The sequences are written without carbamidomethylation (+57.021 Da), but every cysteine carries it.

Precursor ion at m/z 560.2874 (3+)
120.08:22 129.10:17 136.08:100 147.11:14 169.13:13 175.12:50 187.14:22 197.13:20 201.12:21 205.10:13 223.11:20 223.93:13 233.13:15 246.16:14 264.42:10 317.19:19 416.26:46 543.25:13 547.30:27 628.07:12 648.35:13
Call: KPTEPVSYETMVAAR
Match confidence: high
Mods: none; Calculated mass: 1677.8396 Da; Error: +0.5 ppm; Backbone bonds with an ion: 6 of 14; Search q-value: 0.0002; Protein's organism: Sordaria macrospora; Measured neutral mass: 1677.840 Da; Stretches of unproven order: K1-E9
Peaks accounted for: 136.08: immonium Y, 175.12: y_1, 416.26: y_4, 547.30: y_5, 197.13: internal-PV, 317.19: y_3, 246.16: y_2, 648.35: y_6, 169.13: internal-PV-CO

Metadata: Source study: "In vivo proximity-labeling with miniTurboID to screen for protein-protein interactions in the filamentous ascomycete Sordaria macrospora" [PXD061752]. Material from Sordaria macrospora was analysed. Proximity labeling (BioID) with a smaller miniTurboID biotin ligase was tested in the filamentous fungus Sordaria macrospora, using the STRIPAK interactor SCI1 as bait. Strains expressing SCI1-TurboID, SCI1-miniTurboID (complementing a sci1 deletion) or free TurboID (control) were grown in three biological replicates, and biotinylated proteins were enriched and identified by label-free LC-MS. The sample: material: mycelium, biotin affinity-enriched proteins; medium: Biomalt maize medium. Digestion of the proteins employed trypsin. The experiment used Q Exactive HF as its mass spectrometer. The software merged each recognised isotope cluster into one peak at charge 1.